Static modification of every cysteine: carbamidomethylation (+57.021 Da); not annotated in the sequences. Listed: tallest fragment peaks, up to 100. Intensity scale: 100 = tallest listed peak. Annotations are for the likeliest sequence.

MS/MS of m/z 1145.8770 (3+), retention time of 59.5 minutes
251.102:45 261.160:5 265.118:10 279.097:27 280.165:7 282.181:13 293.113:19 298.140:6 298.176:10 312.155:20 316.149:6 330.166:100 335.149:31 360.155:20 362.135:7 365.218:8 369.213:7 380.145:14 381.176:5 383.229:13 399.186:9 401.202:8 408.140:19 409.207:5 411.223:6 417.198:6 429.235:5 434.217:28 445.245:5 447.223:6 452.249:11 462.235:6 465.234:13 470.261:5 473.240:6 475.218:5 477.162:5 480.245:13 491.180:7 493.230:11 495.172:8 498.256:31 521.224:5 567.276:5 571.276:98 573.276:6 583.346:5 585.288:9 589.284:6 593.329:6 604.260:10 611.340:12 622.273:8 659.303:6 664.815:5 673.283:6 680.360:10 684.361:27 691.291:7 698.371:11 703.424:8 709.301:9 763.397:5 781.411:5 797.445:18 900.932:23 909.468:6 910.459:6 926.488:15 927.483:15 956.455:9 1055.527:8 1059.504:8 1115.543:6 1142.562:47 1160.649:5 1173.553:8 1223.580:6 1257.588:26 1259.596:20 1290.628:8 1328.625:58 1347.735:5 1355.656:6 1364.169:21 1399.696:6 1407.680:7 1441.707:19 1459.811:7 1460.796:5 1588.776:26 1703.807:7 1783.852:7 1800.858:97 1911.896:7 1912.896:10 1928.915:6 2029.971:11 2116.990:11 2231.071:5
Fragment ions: 335.149 (y2 +CR) | 434.217 (y3 +V) | 571.276 (y4 +H) | 684.361 (y5 +I) | 797.445 (y6 +L) | 926.488 (y7 +E) | 1055.527 (y8 +E) | 1142.562 (y9 +S) | 1257.588 (y10 +D) | 1328.625 (y11 +A) | 664.815 (y11^2) | 1441.707 (y12 +I) | 1588.776 (y13 +F) | 1703.807 (y14 +D) | 1800.858 (y15 +P) | 900.932 (y15^2) | 1928.915 (y16 +Q) | 2029.971 (y17 +T) | 2116.990 (y18 +S) | 1115.543 (y19^2 +L) | 1223.580 (y21^2 +TD) | 1364.169 (y24^2 +PLA) | 1407.680 (y25^2 +S) | 330.166 (b3 +TLD) | 493.230 (b4 +Y) | 622.273 (b5 +E) | 709.301 (b6 +S) | 909.468 (y7-NH3) | 1911.896 (y16-NH3) | 956.455 (y16-NH3^2) | 1355.656 (y24-NH3^2) | 312.155 (b3-H2O) | 475.218 (b4-H2O) | 604.260 (b5-H2O) | 691.291 (b6-H2O) | 465.234 (a4) | 251.102 (int(DY-CO)) | 261.160 (int(FI)) | 265.118 (int(YE-CO)) | 279.097 (int(DY)) | 280.165 (int(SPL-H2O)) | 282.181 (int(PLA)) | 293.113 (int(YE)) | 298.140 (int(DLS-H2O)) | 298.176 (int(SPL)) | 316.149 (int(DLS)) | 360.155 (int(PDF)) | 362.135 (int(YES-H2O)) | 369.213 (int(SPLA)) | 380.145 (int(YES)) | 383.229 (int(PLAT)) | 401.202 (int(LATD)) | 408.140 (int(DYE)) | 417.198 (int(TDLS)) | 447.223 (int(DFIA)) | 473.240 (int(PDFI)) | 495.172 (int(DYES)) | 498.256 (int(PLATD)) | 521.224 (int(LDYE)) | 611.340 (int(PLATDL)) | 659.303 (int(PDFIAD)) | 927.483 (y7 iso1) | 1912.896 (y16-NH3 iso1)
Rank 1: TLDYESPLATDLSTQPDFIADSEELIHVCR - 99%
Modifications: only the fixed ones; Molecular formula: C149H231N37O54S; Calculated monoisotopic mass: 3434.6188 Da; Share of listed intensity explained: 82%; Backbone bonds with an ion: 23 of 29; Protein: UPF0246 protein VSAL_I2547 (VSAL_I2547, B6EKX9); Protein positions: 10-39; Neutral mass: 3434.609 Da

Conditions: Sample: Aliivibrio salmonicida LFI1238. Proteolytic enzyme: trypsin. The measurements used Q Exactive as the mass spectrometer and HCD for fragmentation.